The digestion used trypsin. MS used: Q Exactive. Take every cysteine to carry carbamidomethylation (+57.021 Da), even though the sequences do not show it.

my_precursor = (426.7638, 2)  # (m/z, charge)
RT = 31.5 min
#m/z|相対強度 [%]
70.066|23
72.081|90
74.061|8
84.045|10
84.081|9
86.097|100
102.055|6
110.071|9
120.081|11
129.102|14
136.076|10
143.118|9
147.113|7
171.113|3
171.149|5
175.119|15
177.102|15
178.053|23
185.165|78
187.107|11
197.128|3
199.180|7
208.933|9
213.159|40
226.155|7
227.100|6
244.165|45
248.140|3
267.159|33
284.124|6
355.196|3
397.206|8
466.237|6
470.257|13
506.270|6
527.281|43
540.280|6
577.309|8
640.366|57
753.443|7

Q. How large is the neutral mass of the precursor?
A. The m/z less the proton mass (1.00728), all multiplied by 2, is 851.513 Da.

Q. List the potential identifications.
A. VLIGPEPK (99%)

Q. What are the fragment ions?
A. 147.113 y1, 244.165 y2, 470.257 y4, 527.281 y5, 640.366 y6, 753.443 y7, 213.159 b2, 129.102 y1-18, 226.155 y2-18, 355.196 y3-18, 185.165 a2, 143.118 int. IG-28, 171.113 int. IG, 227.100 int. PE, 284.124 int. GPE, 397.206 int. IGPE, 70.066 imm P, 72.081 imm V, 84.045 imm E-18, 84.081 imm K-17, 86.097 imm L/I, 102.055 imm E

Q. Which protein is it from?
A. ATP-dependent DNA helicase (RAM_09070, A0A9R0U758), residues 456 to 463.

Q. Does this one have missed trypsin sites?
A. Count: 0.